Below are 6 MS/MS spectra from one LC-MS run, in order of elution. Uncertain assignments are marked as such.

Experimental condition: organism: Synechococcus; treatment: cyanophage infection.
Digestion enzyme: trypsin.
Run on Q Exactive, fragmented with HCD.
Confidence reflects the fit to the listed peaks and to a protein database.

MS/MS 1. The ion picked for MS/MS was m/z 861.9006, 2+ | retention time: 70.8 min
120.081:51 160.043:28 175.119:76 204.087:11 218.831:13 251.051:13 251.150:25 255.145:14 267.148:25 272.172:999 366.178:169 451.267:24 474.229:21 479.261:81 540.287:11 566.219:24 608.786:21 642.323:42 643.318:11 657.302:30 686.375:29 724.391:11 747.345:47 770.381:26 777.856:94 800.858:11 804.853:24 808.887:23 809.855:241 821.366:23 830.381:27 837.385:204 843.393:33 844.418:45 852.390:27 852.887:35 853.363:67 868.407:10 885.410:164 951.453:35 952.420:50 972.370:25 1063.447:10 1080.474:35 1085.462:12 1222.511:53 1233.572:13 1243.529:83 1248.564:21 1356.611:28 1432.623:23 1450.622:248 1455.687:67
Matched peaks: y2 = 272.172, b12 = 1450.622, y7 = 837.385, b3 = 366.178, b7 = 885.410, y10 = 1243.529, b4 = 479.261, y1 = 175.119, y8 = 952.420, y12^2+ = 747.345, b5 = 642.323, p-NH3^2+ = 852.887, y9 = 1080.474, y11 = 1356.611, p-H2O^2+ = 852.390, b6 = 770.381, HL internal = 251.150, y13^2+ = 804.853, a4 = 451.267, PHESD internal = 566.219, b12-H2O = 1432.623, b10 = 1248.564, y4 = 474.229, y2-NH3 = 255.145, y9-NH3 = 1063.447
ID: IDHLYQDPHESDPR at M+1
Confidence: 99%
Share of listed intensity explained: 71%; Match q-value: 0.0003

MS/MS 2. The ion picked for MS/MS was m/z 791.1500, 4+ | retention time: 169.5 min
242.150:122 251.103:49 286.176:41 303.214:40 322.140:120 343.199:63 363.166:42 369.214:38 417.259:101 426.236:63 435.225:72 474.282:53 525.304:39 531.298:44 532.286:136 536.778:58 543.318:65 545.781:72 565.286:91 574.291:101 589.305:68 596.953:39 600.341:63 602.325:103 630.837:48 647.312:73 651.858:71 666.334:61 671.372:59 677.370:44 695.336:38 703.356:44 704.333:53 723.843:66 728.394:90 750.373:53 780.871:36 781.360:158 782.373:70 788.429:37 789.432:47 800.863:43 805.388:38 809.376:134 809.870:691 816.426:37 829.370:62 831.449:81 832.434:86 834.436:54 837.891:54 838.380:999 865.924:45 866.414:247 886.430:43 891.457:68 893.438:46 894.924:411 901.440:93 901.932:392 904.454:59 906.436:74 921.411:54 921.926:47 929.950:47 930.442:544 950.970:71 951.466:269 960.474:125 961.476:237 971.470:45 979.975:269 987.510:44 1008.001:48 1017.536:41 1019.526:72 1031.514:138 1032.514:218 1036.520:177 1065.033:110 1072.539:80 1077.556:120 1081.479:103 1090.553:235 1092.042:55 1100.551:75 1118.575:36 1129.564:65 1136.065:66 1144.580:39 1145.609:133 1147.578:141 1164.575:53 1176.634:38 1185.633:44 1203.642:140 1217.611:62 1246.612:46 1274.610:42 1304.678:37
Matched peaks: y14^2+ = 838.380, y13^2+ = 809.870, y16^2+ = 930.442, y15^2+ = 894.924, y17^2+ = 979.975, y7 = 961.476, b11 = 1090.553, y18^2+ = 1036.520, y12^2+ = 781.360, b12 = 1203.642, QL internal = 242.150, y19^2+ = 1065.033, y6 = 832.434, b11-H2O = 1072.539, y4 = 589.305, y11^2+ = 723.843, b6 = 543.318, b5-H2O = 426.236, y14-H2O^2+ = 829.370, y10^2+ = 666.334, b7 = 671.372, b8 = 834.436, y5 = 704.333, y21^2+ = 1164.575, y16-NH3^2+ = 921.926, y17-NH3^2+ = 971.470, b12-H2O = 1185.633, y13-H2O^2+ = 800.863, QYA internal = 363.166, b3 = 286.176, b6-H2O = 525.304, y15^3+ = 596.953, b4-H2O = 369.214, b8-H2O = 816.426
ID: ALTTGVQYAQGLVALGGDDEQLEKDNNK(+58.01)R
Confidence: 25%
Lower-ranked matches: ALTTGVQYAQGLVALGGDDEQLEK(+58.01)DNNKR 20%
Localization is not certain.

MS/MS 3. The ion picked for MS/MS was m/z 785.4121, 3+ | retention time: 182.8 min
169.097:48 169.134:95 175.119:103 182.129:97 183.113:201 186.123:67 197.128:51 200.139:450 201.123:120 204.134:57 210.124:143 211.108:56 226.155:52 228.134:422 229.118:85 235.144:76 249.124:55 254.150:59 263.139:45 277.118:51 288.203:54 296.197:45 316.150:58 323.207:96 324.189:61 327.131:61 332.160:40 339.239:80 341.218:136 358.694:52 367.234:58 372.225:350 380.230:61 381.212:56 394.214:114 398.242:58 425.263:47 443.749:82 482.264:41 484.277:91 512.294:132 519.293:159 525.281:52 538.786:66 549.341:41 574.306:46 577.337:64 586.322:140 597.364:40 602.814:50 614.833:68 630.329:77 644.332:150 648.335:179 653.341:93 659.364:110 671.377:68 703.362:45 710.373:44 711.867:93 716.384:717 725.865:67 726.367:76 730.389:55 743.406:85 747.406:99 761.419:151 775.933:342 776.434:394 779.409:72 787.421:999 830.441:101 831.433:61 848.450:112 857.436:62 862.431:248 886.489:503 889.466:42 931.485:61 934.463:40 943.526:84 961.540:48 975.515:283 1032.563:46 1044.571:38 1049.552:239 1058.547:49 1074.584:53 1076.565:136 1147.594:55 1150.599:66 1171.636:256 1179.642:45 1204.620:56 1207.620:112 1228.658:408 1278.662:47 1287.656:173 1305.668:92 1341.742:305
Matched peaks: y7 = 787.421, y6 = 716.384, y8 = 886.489, VAG internal = 228.134, y9 = 1049.552, b5 = 648.335, b12-H2O = 1287.656, VYK(+57.02)A internal = 519.293, b6 = 761.419, b12-H2O^2+ = 644.332, b9 = 1076.565, y4 = 512.294, a2 = 201.123, y7^2+ = 394.214, y11 = 1207.620, b7 = 848.450, y5 = 659.364, y1 = 175.119, b7-H2O = 830.441, b12^2+ = 653.341, b12 = 1305.668, b6-H2O = 743.406, b2 = 229.118, b8-H2O = 943.526, y8^2+ = 443.749, b5-H2O = 630.329, VY-CO internal = 235.144, b13-H2O^2+ isotope = 726.367, p-H2O^3+ = 779.409, b13-H2O^2+ = 725.865, y10 = 1150.599, b9^2+ = 538.786, b7-NH3 = 831.433, SID internal = 316.150, b2-H2O = 211.108, b11 = 1204.620, b6^2+ = 381.212, b10 = 1147.594, y2 = 288.203, y6^2+ = 358.694, y9^2+ = 525.281, b11^2+ = 602.814, b9-H2O = 1058.547, b8 = 961.540, y12 = 1278.662, y3 = 425.263, b10^2+ = 574.306, VY internal = 263.139, y17^2+ = 889.466
ID: EVYK(+57.02)ALSIDAGTYVAGFSHLR
Confidence: 70%

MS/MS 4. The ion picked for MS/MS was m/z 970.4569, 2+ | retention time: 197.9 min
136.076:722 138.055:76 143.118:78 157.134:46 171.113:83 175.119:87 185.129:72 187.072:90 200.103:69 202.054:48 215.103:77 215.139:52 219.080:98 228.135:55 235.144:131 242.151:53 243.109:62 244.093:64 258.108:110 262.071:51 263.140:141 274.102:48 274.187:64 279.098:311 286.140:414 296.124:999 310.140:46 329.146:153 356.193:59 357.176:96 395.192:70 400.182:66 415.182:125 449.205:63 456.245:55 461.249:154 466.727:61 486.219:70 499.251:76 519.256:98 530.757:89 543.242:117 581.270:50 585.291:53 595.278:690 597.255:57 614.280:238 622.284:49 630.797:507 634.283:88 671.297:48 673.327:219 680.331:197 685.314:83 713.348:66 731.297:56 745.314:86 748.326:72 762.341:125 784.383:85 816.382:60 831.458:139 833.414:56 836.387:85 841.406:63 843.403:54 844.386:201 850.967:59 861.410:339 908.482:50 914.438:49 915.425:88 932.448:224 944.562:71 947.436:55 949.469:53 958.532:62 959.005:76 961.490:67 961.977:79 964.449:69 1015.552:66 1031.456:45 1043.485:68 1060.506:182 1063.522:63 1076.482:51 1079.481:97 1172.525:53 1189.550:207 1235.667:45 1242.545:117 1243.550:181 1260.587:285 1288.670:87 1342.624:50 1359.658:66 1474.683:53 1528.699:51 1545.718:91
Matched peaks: y2 = 296.124, imm Y = 136.076, AVD internal = 286.140, b8 = 861.410, y2-NH3 = 279.098, b12 = 1260.587, b9 = 932.448, b11 = 1189.550, b8-NH3 = 844.386, y6 = 680.331, b10 = 1060.506, b12-NH3 = 1243.550, AQE internal = 329.146, VY internal = 263.140, VY-CO internal = 235.144, b7 = 762.341, EAVD internal = 415.182, QE internal = 258.108, b5 = 519.256, AVDA internal = 357.176, b15 = 1545.718, DA internal = 187.072, b9-NH3 = 915.425, b6 = 634.283, b7-NH3 = 745.314, VA internal = 171.113, VA-CO internal = 143.118, VD internal = 215.103, b2 = 185.129, y3 = 395.192, AQ internal = 200.103, b10-NH3 = 1043.485, b13 = 1359.658, AQEA internal = 400.182, DQ internal = 244.093, y4-NH3 = 449.205, AGN internal = 243.109, b4 = 356.193, a8 = 833.414, QV internal = 228.135, b8-H2O = 843.403, b14 = 1474.683, b11-NH3 = 1172.525, b3 = 242.151, b15-NH3 = 1528.699, b13-NH3 = 1342.624, b9-H2O = 914.438, a2 = 157.134
ID: LAGNYDQVAQEAVDAVYN
Confidence: 99%
Mass error: +1.7 ppm; Share of listed intensity explained: 59%; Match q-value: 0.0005; Specificity: one end was not made by the enzyme

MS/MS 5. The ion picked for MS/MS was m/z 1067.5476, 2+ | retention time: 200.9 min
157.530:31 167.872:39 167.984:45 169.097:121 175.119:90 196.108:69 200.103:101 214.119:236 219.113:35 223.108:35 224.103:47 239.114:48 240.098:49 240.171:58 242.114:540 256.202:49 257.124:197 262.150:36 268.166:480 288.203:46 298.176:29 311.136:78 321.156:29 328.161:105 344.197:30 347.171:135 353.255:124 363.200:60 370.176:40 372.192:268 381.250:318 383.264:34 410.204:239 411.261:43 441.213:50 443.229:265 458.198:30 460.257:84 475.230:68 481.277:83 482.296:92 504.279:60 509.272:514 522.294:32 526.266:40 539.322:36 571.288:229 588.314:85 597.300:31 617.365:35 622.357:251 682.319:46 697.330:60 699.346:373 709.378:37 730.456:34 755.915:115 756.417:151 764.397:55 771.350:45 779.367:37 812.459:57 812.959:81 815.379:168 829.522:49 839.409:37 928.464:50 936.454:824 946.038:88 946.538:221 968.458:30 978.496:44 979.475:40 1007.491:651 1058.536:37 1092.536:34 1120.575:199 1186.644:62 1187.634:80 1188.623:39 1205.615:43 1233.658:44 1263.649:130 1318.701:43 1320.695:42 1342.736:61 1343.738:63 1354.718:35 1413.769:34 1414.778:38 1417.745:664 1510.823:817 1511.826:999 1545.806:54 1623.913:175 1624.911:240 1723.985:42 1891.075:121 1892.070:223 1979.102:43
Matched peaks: none
ID: no confident match

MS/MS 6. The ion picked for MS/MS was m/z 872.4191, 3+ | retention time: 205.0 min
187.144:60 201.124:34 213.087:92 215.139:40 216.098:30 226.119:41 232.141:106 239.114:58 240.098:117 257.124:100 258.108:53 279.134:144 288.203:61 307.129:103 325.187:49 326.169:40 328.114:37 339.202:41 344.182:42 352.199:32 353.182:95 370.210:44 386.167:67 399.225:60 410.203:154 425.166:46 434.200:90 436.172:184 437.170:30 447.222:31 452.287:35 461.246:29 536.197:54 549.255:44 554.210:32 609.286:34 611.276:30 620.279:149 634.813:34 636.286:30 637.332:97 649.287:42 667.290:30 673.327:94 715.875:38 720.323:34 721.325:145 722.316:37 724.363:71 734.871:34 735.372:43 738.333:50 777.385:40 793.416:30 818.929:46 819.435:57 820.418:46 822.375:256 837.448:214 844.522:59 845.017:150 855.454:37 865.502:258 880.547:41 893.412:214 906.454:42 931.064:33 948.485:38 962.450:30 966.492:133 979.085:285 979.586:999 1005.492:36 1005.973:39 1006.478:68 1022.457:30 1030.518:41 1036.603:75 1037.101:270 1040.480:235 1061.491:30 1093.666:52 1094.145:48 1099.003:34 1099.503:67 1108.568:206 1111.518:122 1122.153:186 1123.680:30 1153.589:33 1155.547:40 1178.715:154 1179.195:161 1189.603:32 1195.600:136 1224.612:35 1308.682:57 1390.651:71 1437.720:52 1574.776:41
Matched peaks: y7 = 822.375, y9 = 1040.480, b8 = 837.448, y8 = 893.412, y5 = 620.279, y6 = 721.325, b9 = 966.492, y10 = 1111.518, b3-H2O = 240.098, y2 = 232.141, y4 = 434.200, b13 = 1390.651, b7 = 724.363, b4 = 386.167, b8-H2O = 819.435, b3 = 258.108, b8-NH3 = 820.418, PDPD internal = 425.166, PQL internal = 339.202, b15 = 1574.776, PDL internal = 326.169, b9-H2O = 948.485, DPD internal = 328.114, y11 = 1224.612, PQLI internal = 452.287, PDPDLA internal = 609.286, DLAF internal = 447.222, b6 = 611.276
ID: AGEQPQLIEPDPDLAFATTWSDGR at M+1
Confidence: 99%
Share of listed intensity explained: 30%; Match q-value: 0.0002